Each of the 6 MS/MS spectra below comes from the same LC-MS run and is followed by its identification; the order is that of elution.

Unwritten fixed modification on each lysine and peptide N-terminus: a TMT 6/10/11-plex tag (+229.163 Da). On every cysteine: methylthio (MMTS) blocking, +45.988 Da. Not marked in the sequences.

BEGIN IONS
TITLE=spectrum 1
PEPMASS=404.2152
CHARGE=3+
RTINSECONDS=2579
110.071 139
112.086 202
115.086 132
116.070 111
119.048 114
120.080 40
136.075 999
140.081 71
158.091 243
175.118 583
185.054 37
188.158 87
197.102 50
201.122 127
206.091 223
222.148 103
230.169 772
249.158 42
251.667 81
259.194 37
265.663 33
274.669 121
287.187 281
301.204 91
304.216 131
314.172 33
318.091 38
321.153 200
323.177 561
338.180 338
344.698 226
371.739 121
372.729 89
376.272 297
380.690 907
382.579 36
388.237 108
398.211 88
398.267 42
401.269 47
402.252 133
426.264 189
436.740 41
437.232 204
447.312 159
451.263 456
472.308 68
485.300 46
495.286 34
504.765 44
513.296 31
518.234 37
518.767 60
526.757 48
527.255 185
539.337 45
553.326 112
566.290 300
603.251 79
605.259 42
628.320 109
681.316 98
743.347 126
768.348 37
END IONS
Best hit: GRSDDIYR
Certainty: very strong
Modifications: only the fixed ones | Elemental formula: C48[13C]4H84N15[15N]O17 | Precursor neutral mass: 1209.624 Da
Assigned peaks:
y1 +R 175.118
y2 +Y 338.180
y3 +I 451.263
y4 +D 566.290
y5 +D 681.316
y6 +S 768.348
b1 +G 287.187
b2^2+ +R 222.148
b3^2+ +S 265.663
b4^2+ +D 323.177
b5^2+ +D 380.690
b6^2+ +I 437.232
b7^2+ +Y 518.767
y1-NH3 158.091
y2-NH3 321.153
b2-NH3 426.264
b3-NH3 513.296
b4-NH3 628.320
b4-H2O^2+ 314.172
b5-NH3 743.347
a1 259.194
parent-H2O^3+ 398.211
internal-SDD 318.091
imm R-NH3 112.086
imm Y 136.075
tag ion 230.169

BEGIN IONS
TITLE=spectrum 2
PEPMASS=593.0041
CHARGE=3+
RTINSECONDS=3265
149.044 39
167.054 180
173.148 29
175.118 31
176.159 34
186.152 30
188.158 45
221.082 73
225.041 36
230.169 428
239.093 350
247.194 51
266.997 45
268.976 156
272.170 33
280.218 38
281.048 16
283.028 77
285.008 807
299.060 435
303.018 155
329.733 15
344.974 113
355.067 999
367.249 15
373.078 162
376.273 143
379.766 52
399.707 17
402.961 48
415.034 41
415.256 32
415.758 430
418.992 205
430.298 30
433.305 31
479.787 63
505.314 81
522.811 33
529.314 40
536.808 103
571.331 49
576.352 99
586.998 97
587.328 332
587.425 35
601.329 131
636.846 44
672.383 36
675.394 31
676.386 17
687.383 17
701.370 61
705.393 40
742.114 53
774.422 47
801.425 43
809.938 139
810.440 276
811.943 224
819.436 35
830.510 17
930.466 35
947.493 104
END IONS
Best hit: KAGDQNEAEK
Certainty: very strong
Modifications: only the fixed ones | Elemental formula: C67[13C]12H132N17[15N]3O25 | Source protein: Na(+)/H(+) exchange regulatory cofactor NHE-RF1 (Nherf1, Q9JJ19) | Residues: 130-139 | Protein's organism: Rattus norvegicus | Precursor neutral mass: 1775.990 Da
Assigned peaks:
y1 +K 376.273
y2 +E 505.314
y3 +A 576.352
y4 +E 705.393
y5 +N 819.436
y6 +Q 947.493
b1 +K 587.425
b2^2+ +A 329.733
b4 +GD 830.510
b4^2+ 415.758
b5^2+ +Q 479.787
b6^2+ +N 536.808
b7^2+ +E 601.329
b8^2+ +A 636.846
b9^2+ +E 701.370
y4-H2O 687.383
y5-H2O 801.425
y6-NH3 930.466
parent-H2O^3+ 586.998
parent-NH3^3+ 587.328
tag ion 230.169

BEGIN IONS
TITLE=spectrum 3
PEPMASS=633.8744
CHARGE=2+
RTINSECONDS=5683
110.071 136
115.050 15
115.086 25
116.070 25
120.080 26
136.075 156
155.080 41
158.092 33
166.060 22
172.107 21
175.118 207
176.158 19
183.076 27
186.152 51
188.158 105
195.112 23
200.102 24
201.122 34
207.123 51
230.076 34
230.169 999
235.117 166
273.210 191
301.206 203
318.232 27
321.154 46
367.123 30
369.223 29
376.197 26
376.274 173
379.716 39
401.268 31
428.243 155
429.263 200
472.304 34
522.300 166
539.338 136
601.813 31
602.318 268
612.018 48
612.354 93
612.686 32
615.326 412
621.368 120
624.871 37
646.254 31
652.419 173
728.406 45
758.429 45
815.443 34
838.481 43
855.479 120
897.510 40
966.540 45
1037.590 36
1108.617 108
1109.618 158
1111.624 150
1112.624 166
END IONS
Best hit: AQADIYK
Certainty: very strong
Modifications: only the fixed ones | Elemental formula: C52[13C]8H97N11[15N]2O16 | Precursor neutral mass: 1265.734 Da
Assigned peaks:
y1 +K 376.274
y2 +Y 539.338
y3 +I 652.419
y5 +AD 838.481
y6 +Q 966.540
b1 +A 301.206
b2 +Q 429.263
b4 +AD 615.326
b5 +I 728.406
a1 273.210
a2 401.268
a3 472.304
parent-H2O^2+ 624.871
imm Y 136.075
tag ion 230.169

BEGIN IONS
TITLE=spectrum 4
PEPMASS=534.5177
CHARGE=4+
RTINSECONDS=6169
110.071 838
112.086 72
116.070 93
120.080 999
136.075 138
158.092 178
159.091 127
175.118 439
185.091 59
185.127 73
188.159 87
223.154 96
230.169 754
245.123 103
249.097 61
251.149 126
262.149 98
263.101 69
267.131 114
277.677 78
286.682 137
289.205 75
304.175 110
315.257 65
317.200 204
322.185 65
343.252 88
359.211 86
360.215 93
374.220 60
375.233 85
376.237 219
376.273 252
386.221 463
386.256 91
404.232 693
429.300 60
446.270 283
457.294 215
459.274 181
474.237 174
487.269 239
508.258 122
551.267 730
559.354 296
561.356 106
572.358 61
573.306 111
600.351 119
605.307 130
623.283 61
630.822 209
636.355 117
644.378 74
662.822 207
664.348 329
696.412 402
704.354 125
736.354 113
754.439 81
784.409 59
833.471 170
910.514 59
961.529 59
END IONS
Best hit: SSM[Oxidation]LFDTM[Oxidation]QHHLALSR
Certainty: very strong
Modifications: oxidation on M3 and oxidation on M8 | Elemental formula: C88[13C]4H148N25[15N]O28S2 | Source protein: Microtubule-associated protein 1B (Map1b, P15205) | Residues: 1827-1842 | Protein's organism: Rattus norvegicus | Precursor neutral mass: 2134.042 Da
Assigned peaks:
y1 +R 175.118
y2 +S 262.149
y3 +L 375.233
y4 +A 446.270
y5 +L 559.354
y6 +H 696.412
y7 +H 833.471
y8 +Q 961.529
y10^2+ +TM[Oxidation] 605.307
y11^2+ +D 662.822
y12^2+ +F 736.354
b1 +S 317.200
b2 +S 404.232
b3 +M[Oxidation] 551.267
b4 +L 664.348
y1-NH3 158.092
y2-NH3 245.123
y10-CH4SO^2+ 573.306
y11-CH4SO^2+ 630.822
y12-CH4SO^2+ 704.354
b2-H2O 386.221
b3-CH4SO 487.269
b4-CH4SO 600.351
a1 289.205
a2 376.237
a4 636.355
internal-LA 185.127
internal-HL-CO 223.154
internal-HL 251.149
internal-FD 263.101
internal-HLA 322.185
imm H 110.071
imm R-NH3 112.086
imm F 120.080
tag ion 230.169

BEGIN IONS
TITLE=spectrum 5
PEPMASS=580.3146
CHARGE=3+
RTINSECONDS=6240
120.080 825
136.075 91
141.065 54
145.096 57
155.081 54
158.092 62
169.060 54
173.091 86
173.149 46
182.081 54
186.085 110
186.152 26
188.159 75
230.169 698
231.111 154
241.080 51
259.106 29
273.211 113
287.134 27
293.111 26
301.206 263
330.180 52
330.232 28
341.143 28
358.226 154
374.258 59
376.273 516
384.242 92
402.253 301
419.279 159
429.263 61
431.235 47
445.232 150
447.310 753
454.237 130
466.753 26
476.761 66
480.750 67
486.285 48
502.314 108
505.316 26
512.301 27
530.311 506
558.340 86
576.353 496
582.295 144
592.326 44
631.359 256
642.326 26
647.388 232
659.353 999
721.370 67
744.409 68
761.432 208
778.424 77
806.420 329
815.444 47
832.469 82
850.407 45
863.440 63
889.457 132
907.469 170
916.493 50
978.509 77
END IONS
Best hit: ATQEFTANAEAK
Certainty: very strong
Modifications: only the fixed ones | Elemental formula: C70[13C]8H125N17[15N]2O25 | Source protein: N-acetylneuraminate lyase (Npl, Q66H59) | Residues: 288-299 | Protein's organism: Rattus norvegicus | Precursor neutral mass: 1737.922 Da
Assigned peaks:
y1 +K 376.273
y2 +A 447.310
y3 +E 576.353
y4 +A 647.388
y5 +N 761.432
y6 +A 832.469
b1 +A 301.206
b2 +T 402.253
b3 +Q 530.311
b4 +E 659.353
b5 +F 806.420
b6 +T 907.469
b7 +A 978.509
y3-H2O 558.340
y5-NH3 744.409
y6-NH3 815.444
y7-NH3 916.493
b2-H2O 384.242
b3-H2O 512.301
b4-NH3 642.326
b6-H2O 889.457
a1 273.211
a2 374.258
a3 502.314
a4 631.359
a5 778.424
internal-TA-CO 145.096
internal-TA-H2O 155.081
internal-AN-CO 158.092
internal-TA 173.091
internal-AN 186.085
internal-TAN 287.134
imm F 120.080
tag ion 230.169

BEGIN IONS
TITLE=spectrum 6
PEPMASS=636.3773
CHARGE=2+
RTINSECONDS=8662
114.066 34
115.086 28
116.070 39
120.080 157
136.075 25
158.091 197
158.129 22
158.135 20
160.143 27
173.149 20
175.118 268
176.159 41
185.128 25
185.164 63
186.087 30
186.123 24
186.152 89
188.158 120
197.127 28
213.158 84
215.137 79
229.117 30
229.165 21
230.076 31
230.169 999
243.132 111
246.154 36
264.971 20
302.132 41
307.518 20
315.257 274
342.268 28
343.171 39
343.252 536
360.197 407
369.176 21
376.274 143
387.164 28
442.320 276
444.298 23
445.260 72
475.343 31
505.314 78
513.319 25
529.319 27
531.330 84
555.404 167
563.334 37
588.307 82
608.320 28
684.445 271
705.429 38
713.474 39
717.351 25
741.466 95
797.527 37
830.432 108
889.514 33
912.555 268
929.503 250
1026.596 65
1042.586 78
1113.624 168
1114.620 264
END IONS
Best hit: IVLEIDNAR
Certainty: very strong
Modifications: only the fixed ones | Elemental formula: C53[13C]4H99N14[15N]O17 | Source protein: Keratin, type I cytoskeletal 13 (Krt13, Q6IFV4) | Residues: 168-176 | Protein's organism: Rattus norvegicus | Precursor neutral mass: 1270.740 Da
Assigned peaks:
y1 +R 175.118
y2 +A 246.154
y3 +N 360.197
y5 +ID 588.307
y6 +E 717.351
y7 +L 830.432
y8 +V 929.503
b1 +I 343.252
b2 +V 442.320
b3 +L 555.404
b4 +E 684.445
b5 +I 797.527
b6 +D 912.555
b7 +N 1026.596
y1-NH3 158.091
y3-NH3 343.171
a1 315.257
internal-VL-CO 185.164
internal-NA 186.087
internal-VL 213.158
internal-LE-CO 215.137
internal-ID 229.117
internal-DN 230.076
internal-LE 243.132
tag ion 230.169

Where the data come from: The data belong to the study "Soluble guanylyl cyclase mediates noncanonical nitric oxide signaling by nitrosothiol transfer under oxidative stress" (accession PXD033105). The study's record names Mus musculus and Rattus norvegicus. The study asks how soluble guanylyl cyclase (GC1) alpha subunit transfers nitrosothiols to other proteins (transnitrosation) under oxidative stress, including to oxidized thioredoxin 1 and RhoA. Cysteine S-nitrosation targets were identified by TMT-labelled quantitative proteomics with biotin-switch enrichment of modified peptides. Proteolysis: trypsin. Data were collected on Q Exactive HF.